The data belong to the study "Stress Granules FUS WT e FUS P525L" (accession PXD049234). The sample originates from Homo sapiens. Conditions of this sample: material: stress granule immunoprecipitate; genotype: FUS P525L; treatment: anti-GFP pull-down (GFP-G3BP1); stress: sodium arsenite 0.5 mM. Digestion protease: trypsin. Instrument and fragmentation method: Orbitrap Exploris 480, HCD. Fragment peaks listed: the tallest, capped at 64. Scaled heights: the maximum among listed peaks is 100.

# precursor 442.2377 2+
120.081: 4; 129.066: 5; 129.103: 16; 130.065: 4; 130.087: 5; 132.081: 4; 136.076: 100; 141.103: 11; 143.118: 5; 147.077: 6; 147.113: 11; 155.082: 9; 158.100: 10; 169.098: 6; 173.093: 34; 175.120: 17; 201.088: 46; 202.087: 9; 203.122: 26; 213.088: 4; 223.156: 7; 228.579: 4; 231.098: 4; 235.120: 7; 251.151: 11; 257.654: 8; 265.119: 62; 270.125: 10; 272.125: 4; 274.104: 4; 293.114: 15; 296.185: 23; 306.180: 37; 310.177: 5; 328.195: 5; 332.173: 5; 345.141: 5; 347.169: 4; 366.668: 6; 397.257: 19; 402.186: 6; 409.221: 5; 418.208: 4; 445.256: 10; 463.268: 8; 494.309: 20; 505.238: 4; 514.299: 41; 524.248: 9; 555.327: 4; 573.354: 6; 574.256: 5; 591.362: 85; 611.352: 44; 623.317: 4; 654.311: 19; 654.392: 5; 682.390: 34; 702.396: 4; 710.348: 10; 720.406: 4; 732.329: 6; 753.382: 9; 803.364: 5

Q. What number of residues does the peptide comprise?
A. Length: 7 residues.

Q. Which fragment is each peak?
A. 147.113 [y1], 397.257 [y3], 494.309 [y4], 591.362 [y5], 296.185 [y5++], 720.406 [y6], 293.114 [b2], 129.103 [y1-H2O], 130.087 [y1-NH3], 702.396 [y6-H2O], 265.119 [a2], 332.173 [internal-PPH], 445.256 [internal-PPHI], 136.076 [imm Y]

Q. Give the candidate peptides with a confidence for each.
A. YEPPHIK (very strong)

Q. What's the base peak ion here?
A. For m/z 136.076, the assignment is imm Y: the immonium ion of tyrosine.

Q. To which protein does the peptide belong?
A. Structural maintenance of chromosomes protein 1A (SMC1A, Q14683), residues 600 to 606.

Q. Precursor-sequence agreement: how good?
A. The calculated m/z is 442.2373, so the error is +1.0 ppm.

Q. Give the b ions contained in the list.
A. b2.